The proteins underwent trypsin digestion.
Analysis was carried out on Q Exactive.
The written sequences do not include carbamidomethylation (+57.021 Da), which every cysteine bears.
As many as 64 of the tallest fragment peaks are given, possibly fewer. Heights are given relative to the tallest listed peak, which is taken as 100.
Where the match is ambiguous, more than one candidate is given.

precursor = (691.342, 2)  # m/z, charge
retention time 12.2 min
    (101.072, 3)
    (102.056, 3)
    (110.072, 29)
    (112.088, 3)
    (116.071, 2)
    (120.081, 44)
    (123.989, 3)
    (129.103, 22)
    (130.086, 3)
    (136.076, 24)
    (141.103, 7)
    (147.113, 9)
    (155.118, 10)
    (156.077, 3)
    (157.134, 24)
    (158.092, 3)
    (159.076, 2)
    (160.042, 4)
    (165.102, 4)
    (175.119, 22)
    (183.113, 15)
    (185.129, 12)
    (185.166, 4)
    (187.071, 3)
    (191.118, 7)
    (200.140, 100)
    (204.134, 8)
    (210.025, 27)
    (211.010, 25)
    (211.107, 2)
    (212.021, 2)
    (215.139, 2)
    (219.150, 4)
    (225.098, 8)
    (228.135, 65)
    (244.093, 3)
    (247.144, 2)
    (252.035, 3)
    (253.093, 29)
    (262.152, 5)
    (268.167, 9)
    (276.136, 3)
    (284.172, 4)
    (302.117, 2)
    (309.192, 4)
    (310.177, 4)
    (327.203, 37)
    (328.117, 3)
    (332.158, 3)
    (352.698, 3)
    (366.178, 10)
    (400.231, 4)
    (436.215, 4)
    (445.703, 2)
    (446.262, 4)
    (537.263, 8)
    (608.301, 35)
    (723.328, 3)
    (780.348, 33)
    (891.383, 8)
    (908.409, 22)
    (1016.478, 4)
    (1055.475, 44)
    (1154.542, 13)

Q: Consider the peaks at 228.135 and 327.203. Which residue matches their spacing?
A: A difference of 99.068 is observed; it matches valine (V), residue mass 99.068.

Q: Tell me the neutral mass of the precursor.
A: The expression (m/z − 1.00728) × 2 evaluates to 1380.669 Da.

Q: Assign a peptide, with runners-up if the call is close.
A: NLVFQGDATSSSR (99%)

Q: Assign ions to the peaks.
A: imm. Q = 101.072, imm. R-NH3 = 112.088, imm. F = 120.081, y1-NH3 = 158.092, internal-DA-CO = 159.076, y1 = 175.119, internal-DA = 187.071, a2 = 200.140, b2-NH3 = 211.107, internal-VF-CO = 219.150, b2 = 228.135, internal-GDA = 244.093, internal-VF = 247.144, y2 = 262.152, internal-FQ = 276.136, b3-H2O = 309.192, b3-NH3 = 310.177, b3 = 327.203, y3-NH3 = 332.158, y4 = 436.215, y9-H2O++ = 445.703, y5 = 537.263, y6 = 608.301, y7 = 723.328, y8 = 780.348, y9-NH3 = 891.383, y9 = 908.409, b10-NH3 = 1016.478, y10 = 1055.475, y11 = 1154.542